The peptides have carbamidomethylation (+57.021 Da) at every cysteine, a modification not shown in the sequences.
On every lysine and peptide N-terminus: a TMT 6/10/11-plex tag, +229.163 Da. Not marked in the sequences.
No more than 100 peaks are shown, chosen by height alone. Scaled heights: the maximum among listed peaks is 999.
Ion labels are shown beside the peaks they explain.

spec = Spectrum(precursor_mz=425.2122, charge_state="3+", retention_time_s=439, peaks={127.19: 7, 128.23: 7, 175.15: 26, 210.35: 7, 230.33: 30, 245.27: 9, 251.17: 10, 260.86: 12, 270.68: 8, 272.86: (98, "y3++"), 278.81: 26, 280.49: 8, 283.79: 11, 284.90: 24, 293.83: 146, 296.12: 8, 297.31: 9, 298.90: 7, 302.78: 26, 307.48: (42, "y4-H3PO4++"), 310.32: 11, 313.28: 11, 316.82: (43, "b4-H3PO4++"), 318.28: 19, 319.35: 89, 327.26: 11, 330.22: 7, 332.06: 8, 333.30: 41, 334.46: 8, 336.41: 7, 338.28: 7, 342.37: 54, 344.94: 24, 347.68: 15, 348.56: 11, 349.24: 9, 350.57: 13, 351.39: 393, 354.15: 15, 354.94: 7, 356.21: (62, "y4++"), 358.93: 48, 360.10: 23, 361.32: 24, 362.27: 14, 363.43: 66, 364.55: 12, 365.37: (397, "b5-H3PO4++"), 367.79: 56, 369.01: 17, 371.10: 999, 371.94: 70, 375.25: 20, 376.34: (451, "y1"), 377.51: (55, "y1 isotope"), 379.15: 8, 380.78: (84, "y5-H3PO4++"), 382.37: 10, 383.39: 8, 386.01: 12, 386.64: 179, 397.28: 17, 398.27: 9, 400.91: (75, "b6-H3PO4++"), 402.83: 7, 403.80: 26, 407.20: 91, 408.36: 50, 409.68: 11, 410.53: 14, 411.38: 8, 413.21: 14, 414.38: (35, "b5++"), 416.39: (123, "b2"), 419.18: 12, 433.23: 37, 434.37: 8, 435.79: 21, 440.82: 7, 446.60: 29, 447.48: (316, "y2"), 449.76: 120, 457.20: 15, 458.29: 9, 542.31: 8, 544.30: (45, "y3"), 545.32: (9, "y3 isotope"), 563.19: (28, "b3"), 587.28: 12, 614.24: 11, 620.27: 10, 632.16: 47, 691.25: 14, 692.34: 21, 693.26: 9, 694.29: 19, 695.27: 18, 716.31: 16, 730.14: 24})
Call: EGM(ox)S(ph)PAK (prob. 99%)
Mods: oxidation on M3 and phosphorylation on S4 | Error: -3.4 ppm | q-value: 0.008 | Protein match: Serine/threonine-protein kinase PRP4 homolog (PRP4K, Q13523) | Protein positions: 90-96 | Order taken from the database: E1-G2

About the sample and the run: The sample under study is from Homo sapiens. Sample conditions: strain: HEK293T; material: cells; extract: phosphopeptide enrichment (Fe-NTA); fraction: 2. The peptides result from digestion with trypsin. Mass spectrometer: Orbitrap Fusion Lumos. Fragmentation method: CID. The fragment scans are low resolution (about ±0.5 m/z).